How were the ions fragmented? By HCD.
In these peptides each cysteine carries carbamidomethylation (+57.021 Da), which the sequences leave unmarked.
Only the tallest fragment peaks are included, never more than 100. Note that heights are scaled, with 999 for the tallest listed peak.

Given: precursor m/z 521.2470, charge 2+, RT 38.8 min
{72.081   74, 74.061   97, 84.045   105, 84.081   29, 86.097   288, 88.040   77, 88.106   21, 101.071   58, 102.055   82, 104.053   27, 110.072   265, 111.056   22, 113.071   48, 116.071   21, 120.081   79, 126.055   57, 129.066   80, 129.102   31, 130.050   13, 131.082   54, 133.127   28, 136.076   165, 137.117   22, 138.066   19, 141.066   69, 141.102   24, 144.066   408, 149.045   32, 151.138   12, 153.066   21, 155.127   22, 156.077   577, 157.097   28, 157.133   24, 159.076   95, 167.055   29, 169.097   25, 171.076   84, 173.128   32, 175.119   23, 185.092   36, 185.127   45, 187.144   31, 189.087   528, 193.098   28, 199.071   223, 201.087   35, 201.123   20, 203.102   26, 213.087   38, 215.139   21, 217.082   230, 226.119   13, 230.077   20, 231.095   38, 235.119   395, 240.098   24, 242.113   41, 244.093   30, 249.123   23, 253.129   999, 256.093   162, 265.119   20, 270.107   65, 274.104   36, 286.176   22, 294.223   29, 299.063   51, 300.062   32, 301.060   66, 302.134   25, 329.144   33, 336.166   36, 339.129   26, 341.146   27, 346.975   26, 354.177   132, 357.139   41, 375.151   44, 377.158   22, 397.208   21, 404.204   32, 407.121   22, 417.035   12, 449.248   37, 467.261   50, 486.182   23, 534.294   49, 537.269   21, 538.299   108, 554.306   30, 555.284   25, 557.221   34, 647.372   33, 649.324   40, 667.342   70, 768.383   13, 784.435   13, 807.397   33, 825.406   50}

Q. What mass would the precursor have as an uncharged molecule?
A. Multiplying (m/z − 1.00728) by 2 gives a neutral mass of 1040.479 Da.

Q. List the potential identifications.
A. DTGTEALTPH, 99%

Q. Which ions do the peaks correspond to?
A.
immonium T: 74.061
immonium E-H2O: 84.045
immonium L/I: 86.097
a1: 88.040
immonium E: 102.055
immonium H: 110.072
internal TG-CO: 131.082
y1-H2O: 138.066
internal TG-H2O: 141.066
y1: 156.077
internal AL-CO: 157.133
internal TG: 159.076
internal AL: 185.127
internal LT-CO: 187.144
a2: 189.087
b2-H2O: 199.071
internal EA: 201.087
internal TE-CO: 203.102
internal TE-H2O: 213.087
internal LT: 215.139
b2: 217.082
internal TE: 231.095
y2-H2O: 235.119
y2: 253.129
b3-H2O: 256.093
b3: 274.104
internal ALT: 286.176
internal TEA: 302.134
y3-H2O: 336.166
y3: 354.177
b4-H2O: 357.139
b4: 375.151
y8-H2O++: 404.204
y4-H2O: 449.248
y4: 467.261
b5-H2O: 486.182
y5: 538.299
b6-H2O: 557.221
y6-H2O: 649.324
y6: 667.342
y7: 768.383
y8-H2O: 807.397
y8: 825.406

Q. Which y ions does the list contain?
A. y1, y2, y3, y4, y5, y6, y7 and y8.

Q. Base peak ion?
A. You are looking at y2 at m/z 253.129, which corresponds to the last 2 residues (PH), charge 1+.